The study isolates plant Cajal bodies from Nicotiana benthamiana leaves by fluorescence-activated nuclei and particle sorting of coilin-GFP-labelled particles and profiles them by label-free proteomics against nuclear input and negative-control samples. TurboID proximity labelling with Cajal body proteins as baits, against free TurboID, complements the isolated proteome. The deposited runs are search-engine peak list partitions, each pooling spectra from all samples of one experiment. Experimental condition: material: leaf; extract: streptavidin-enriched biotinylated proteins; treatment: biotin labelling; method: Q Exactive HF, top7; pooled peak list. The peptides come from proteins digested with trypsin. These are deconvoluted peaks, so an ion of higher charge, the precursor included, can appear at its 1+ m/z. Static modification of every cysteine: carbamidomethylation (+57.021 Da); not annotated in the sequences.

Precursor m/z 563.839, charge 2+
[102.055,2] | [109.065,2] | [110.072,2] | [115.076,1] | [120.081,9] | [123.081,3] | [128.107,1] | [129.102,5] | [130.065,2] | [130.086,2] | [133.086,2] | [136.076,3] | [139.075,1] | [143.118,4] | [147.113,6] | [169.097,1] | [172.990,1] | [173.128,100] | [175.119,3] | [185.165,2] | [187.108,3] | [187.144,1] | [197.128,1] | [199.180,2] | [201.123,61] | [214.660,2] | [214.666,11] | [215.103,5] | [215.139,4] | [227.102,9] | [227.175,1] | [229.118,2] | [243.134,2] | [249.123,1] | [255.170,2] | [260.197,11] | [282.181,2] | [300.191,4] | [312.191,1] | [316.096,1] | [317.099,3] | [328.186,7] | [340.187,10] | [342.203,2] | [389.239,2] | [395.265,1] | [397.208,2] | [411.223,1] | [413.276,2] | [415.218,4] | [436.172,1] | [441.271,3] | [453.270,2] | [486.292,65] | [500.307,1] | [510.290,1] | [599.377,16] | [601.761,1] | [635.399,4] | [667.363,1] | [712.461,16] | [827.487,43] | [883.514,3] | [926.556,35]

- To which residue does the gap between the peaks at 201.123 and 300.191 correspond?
  Taking the difference yields 99.068, in agreement with valine (V), residue mass 99.068.

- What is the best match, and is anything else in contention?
  SLVDLLPEIK (99%)

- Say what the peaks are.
  102.06 is imm(E); 129.10 is y1-H2O; 130.09 is y1-NH3; 147.11 is y1; 173.13 is a2; 187.11 is VD-CO internal; 199.18 is LL-CO internal; 201.12 is b2; 215.10 is VD internal; 215.14 is EI-CO internal; 227.10 is PE internal; 227.18 is LL internal; 229.12 is DL internal; 243.13 is EI internal; 260.20 is y2; 282.18 is b3-H2O; 300.19 is b3; 328.19 is LVD internal; 340.19 is LPE internal; 342.20 is DLL internal; 389.24 is y3; 397.21 is b4-H2O; 415.22 is b4; 441.27 is LVDL internal; 453.27 is LLPE internal; 486.29 is y4; 510.29 is b5-H2O; 599.38 is y5; 712.46 is y6; 827.49 is y7; 926.56 is y8

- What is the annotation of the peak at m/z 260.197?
  Ion: y2. m/z: 260.197. Corresponds to the last 2 residues (IK), charge 1+.